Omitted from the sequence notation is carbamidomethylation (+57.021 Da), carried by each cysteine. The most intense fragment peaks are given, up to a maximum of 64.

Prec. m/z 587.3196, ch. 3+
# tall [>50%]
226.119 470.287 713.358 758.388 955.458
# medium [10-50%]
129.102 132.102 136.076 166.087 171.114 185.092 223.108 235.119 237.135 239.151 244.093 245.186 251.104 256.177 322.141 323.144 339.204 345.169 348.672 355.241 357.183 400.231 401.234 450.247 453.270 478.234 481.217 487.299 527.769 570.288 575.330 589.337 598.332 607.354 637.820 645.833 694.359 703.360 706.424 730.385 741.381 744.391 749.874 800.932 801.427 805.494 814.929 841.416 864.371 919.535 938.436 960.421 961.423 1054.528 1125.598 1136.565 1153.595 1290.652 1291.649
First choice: VRVDQDQNVVHPQLL
Est. probability: 98%
Chemical formula: C76H126N24O24; Precursor mass error: -0.4 ppm; Share of listed intensity explained: 62%; Protein match: Solute carrier family 12 member 5 (SLC12A5, Q9H2X9); Location: 701-715; Organism: Homo sapiens; Measured neutral mass: 1758.937 Da; Residues whose order the peaks leave open: V1-R2, D4-Q5
Fragment ions:
713.358 b6
226.119 internal-PQ
955.458 b8
758.388 b13^2
598.332 b5
1153.595 b10
841.416 b7
706.424 y6
132.102 y1
339.204 internal-PQL
645.833 b11^2
749.874 b13-NH3^2
919.535 y8
239.151 b2-NH3
256.177 b2
357.183 b6^2
478.234 b8^2
1291.649 b11 isotope
805.494 y7
1290.652 b11
235.119 internal-HP
348.672 b6-NH3^2
450.247 internal-NVVH
245.186 y2
453.270 y4-NH3
694.359 b12^2
244.093 internal-DQ
1054.528 b9
607.354 y5
527.769 b9^2
1125.598 a10
703.360 y12^2
237.135 internal-VH
355.241 b3
1136.565 b10-NH3
938.436 b8-NH3
814.929 b14^2

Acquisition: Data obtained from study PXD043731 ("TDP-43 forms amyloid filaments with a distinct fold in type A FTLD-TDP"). Sample species: Homo sapiens. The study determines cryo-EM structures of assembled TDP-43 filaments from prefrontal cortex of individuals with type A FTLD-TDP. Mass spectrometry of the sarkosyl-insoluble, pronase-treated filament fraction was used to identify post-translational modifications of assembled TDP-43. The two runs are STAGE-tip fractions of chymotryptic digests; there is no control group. The sample was digested using chymotrypsin. MS2 spectra: HCD, acquired on Orbitrap Eclipse.